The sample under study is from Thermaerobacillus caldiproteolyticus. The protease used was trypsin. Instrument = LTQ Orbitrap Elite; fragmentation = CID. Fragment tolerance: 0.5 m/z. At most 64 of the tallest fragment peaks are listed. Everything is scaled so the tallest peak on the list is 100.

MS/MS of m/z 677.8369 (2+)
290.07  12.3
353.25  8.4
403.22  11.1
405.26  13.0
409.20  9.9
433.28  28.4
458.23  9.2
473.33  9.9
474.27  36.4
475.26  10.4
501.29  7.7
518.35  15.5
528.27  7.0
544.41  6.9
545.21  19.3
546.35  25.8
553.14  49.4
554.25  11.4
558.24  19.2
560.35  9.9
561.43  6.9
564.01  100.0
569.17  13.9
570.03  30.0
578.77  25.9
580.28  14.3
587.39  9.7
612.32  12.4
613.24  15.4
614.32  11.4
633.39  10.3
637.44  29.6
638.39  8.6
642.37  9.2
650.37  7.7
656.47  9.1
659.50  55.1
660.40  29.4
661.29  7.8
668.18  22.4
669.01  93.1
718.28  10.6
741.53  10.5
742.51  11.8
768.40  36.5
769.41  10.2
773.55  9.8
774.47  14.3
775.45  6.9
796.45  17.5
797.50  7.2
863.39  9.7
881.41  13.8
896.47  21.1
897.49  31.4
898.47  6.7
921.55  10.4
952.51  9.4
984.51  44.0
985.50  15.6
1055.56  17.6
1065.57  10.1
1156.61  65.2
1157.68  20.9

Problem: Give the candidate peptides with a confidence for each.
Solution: VVTASEMYAIDR
Match confidence: almost certain, 99%

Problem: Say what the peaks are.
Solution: 290.07 y2, 353.25 b4-H2O, 403.22 y3, 458.23 b5, 474.27 y4, 475.26 y4+i, 528.27 y9^2, 587.39 b6, 637.44 y5, 638.39 y5+i, 669.01 precursor-H2O^2, 718.28 b7, 768.40 y6, 769.41 y6+i, 863.39 b8-H2O, 881.41 b8, 897.49 y7, 898.47 y7+i, 952.51 b9, 984.51 y8, 985.50 y8+i, 1055.56 y9, 1065.57 b10, 1156.61 y10, 1157.68 y10+i

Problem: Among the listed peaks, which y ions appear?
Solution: y2, y3, y4, y5, y6, y7, y8, y9 and y10.

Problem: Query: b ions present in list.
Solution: b5, b6, b7, b8, b9 and b10.